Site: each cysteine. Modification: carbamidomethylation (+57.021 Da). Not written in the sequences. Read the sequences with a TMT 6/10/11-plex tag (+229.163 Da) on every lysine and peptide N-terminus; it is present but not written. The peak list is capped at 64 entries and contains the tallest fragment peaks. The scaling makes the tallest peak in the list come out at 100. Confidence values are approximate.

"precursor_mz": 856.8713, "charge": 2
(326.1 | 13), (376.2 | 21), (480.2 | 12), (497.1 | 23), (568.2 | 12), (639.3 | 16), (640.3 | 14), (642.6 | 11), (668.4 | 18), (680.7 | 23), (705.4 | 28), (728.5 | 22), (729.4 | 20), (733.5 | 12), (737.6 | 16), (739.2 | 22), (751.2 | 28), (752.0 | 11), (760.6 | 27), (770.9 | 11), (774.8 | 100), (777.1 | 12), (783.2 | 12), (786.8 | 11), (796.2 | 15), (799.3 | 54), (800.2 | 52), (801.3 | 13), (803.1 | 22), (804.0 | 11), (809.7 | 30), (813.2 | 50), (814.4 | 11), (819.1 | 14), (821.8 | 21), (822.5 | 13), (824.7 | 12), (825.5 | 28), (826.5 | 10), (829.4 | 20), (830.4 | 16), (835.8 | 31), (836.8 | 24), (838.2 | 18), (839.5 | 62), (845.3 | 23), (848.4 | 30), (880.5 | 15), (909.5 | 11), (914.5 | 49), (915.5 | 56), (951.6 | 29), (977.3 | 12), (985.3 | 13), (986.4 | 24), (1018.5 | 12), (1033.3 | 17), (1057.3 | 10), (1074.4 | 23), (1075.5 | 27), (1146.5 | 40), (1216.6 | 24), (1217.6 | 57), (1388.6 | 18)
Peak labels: {"326.1": "y2", "497.1": "y4", "568.2": "y5", "799.3": "y7", "985.3": "y8", "728.5": "b5", "914.5": "b6", "1074.4": "b7", "1216.6": "b9", "639.3": "b4-18 or y6"}
Likeliest peptide: NSPEAWCAAGNCF
Assignment confidence: confident
Other possibilities: none close
Mods: only the fixed ones; Elemental formula: C70[13C]4H106N19[15N]O23S2; Share of listed intensity explained: 16%; Bonds covered: 6 of 12; Protein match: Cell division cycle protein 27 homolog (CDC27, P30260); Residues: 565-577; Precursor neutral mass: 1711.728 Da; Peptide ends: one end was not made by the enzyme; Order taken from the database: N1-A5, G10-N11, C12-F13

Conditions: Derived from Homo sapiens. The sample: fraction: 18. Digest: trypsin. The instrument in this experiment was Orbitrap Fusion Lumos; ions were fragmented by CID. Fragment masses are of low resolution, good to about 0.5 m/z.